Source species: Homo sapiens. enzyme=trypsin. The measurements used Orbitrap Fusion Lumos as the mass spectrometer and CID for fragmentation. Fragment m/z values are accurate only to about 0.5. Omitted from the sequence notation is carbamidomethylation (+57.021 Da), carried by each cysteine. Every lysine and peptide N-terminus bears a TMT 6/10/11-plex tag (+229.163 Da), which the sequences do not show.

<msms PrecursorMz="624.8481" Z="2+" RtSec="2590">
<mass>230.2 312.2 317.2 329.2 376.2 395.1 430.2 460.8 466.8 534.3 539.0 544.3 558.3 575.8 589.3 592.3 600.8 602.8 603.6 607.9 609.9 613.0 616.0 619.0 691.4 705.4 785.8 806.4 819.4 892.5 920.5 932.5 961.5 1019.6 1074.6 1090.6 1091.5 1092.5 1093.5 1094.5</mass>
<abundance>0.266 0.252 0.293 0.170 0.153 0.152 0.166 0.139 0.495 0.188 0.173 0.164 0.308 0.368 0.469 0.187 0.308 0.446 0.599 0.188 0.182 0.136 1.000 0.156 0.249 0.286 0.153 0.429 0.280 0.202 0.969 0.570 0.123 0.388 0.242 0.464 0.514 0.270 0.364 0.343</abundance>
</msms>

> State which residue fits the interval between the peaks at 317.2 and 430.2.
The separation is 113.0, consistent with leucine or isoleucine (L/I) at residue mass 113.1.

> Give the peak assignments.
- y3 +PGR, 329.2
- y5 +TN, 544.3
- y6 +F, 691.4
- y7 +Q, 819.4
- y8 +L, 932.5
- y8(2+), 466.8
- b1 +S, 317.2
- b2 +L, 430.2
- b3 +Q, 558.3
- b4 +F, 705.4
- b5 +T, 806.4
- b6 +N, 920.5
- b8 +PG, 1074.6
- y3-NH3, 312.2
- a6, 892.5
- precursor-H2O(2+), 616.0

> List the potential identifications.
SLQFTNPGR
Estimated confidence: 99%

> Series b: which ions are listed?
b1, b2, b3, b4, b5, b6 and b8.

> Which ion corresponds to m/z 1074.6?
That peak, m/z 1074.6, is b8: the first 8 residues (SLQFTNPG), charge 1+.